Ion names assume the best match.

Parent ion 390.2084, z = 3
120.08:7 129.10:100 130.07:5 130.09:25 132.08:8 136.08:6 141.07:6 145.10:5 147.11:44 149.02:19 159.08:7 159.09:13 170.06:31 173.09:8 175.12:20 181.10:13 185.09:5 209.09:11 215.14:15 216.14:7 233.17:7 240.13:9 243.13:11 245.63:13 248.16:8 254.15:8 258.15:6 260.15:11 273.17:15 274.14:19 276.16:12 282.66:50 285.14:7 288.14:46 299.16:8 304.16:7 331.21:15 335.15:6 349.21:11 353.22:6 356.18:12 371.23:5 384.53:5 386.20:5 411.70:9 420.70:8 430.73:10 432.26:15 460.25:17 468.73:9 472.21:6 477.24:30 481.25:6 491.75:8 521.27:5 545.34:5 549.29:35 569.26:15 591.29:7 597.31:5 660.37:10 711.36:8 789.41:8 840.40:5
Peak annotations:
175.12,y1 +R
331.21,y3 +GV
460.25,y4 +E
597.31,y5 +H
299.16,y5^2
711.36,y6 +N
356.18,y6^2
840.40,y7 +E
420.70,y7^2
477.24,y8^2 +L
216.14,b2 +SK
411.70,y7-H2O^2
468.73,y8-NH3^2
384.53,parent-NH3^3
Leading candidate: SKLENHEGVR (secure)
Elemental formula: C48H81N17O17
Calculated mass: 1167.5996 Da
Error: +3.2 ppm
Matched intensity: 18%
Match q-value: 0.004
Measured neutral mass: 1167.603 Da
Order not shown by the fragments: S1-K2, G8-V9

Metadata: Taxon: Dicentrarchus labrax. Sample details: material: blood serum. Peptides were produced with trypsin as the protease. The measurements were made on Orbitrap Exploris 480.